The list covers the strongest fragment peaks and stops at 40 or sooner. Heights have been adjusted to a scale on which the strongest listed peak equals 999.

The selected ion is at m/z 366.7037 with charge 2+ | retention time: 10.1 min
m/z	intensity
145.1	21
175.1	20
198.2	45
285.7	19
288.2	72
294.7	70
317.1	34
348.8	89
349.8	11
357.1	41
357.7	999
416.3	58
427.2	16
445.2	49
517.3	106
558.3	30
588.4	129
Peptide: GSATQIR (99%)
Modifications: none; Theoretical neutral mass: 731.3926 Da; Error: +0.3 ppm; Share of listed intensity explained: 91%; Cleavages seen: 5 of 6; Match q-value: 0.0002; Neutral mass: 731.393 Da; Order not fixed by the main ion series: G1-S2
Ion assignments:
* 145.1 = b(2)
* 175.1 = y(1)
* 198.2 = b(3)-H2O
* 288.2 = y(2)
* 294.7 = y(5)++
* 317.1 = b(4)
* 357.7 = prec-H2O++
* 416.3 = y(3)
* 427.2 = b(5)-H2O
* 445.2 = b(5)
* 517.3 = y(4)
* 558.3 = b(6)
* 588.4 = y(5)

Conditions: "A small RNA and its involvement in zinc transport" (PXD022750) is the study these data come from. Organism of origin: Haloferax volcanii. Conditions of this sample: strain: H66; genotype: wild type; material: cells; extract: cytosolic fraction; medium: Hv-Ca medium with uracil; time: exponential phase (OD650 0.6-0.74). The proteins underwent trypsin digestion. Setup: LTQ Orbitrap Velos, CID. The fragment scans are low resolution (about ±0.5 m/z).